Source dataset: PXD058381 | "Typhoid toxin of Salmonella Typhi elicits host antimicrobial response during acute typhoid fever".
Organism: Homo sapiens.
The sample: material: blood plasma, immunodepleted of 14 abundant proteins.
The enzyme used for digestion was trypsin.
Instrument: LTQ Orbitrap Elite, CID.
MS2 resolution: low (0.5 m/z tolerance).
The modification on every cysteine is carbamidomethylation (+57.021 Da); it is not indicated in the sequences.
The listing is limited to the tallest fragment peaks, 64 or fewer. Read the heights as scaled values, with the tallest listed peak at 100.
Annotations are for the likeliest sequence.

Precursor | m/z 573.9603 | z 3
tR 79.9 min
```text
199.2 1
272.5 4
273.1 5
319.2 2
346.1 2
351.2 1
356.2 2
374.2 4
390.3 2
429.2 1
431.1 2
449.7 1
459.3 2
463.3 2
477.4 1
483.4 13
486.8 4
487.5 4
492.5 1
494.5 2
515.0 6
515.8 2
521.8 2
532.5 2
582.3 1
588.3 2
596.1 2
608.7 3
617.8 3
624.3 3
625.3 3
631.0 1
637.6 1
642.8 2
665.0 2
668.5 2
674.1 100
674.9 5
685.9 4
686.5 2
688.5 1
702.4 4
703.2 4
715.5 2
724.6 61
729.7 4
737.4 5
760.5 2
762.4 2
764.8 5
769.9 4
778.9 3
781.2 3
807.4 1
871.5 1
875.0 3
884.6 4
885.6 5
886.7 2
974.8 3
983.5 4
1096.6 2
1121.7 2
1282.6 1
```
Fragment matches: y5 624.3, y7 +FI 884.6, y10++ +EHV 625.3, y11++ +P 674.1, y12++ +T 724.6, y13++ +L 781.2, b2 +(+27.99)-ML 273.1, b3 +T 374.2, b9 1096.6, y11-H2O++ 665.0, b3-H2O 356.2, b8-H2O++ or y12+++ 483.4
Suggested sequence: (+27.99)-MLTPEHVFIHPGWK (prob. 85%)
Modified residues: formylation on the N-terminus; Molecular formula: C82H118N20O19S; Matched intensity: 60%; Bonds covered: 6 of 13; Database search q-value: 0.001; Source protein: Complement C1s subcomponent (C1S, P09871); Location: 502-515; Species: Homo sapiens; Precursor neutral mass: 1718.859 Da